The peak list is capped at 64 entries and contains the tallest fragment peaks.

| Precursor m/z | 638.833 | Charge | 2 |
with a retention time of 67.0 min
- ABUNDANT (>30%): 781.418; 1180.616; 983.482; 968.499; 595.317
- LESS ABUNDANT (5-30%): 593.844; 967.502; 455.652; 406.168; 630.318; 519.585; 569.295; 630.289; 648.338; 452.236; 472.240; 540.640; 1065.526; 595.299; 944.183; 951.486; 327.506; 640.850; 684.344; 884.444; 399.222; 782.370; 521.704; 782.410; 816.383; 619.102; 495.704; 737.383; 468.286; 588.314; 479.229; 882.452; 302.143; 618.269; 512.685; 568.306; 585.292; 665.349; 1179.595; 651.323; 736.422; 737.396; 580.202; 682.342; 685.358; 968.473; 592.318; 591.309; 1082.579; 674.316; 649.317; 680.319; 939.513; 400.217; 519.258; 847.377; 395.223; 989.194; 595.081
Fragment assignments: [(395.223, "b4"), (399.222, "int(PVTT)"), (479.229, "y3-NH3"), (595.317, "y4"), (630.318, "p-NH3^2"), (682.342, "b6"), (781.418, "b7"), (882.452, "y6"), (967.502, "b8"), (983.482, "y7"), (1065.526, "y8-NH3"), (1082.579, "y8"), (1179.595, "y9")]
Possible peptides: {"PPVTTWVWYK": "almost certain"}
Formula: C65H89N13O14 | Matched intensity: 28% | Bonds covered: 7 of 9 | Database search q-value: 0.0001 | Cleavage: one end was not made by the enzyme | Order taken from the database: T5-W6, Y9-K10

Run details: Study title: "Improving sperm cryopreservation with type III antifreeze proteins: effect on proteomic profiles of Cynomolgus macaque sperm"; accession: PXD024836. Sample conditions: organism: Macaca fascicularis; material: sperm. Digest: trypsin. Instrument of acquisition: timsTOF Pro.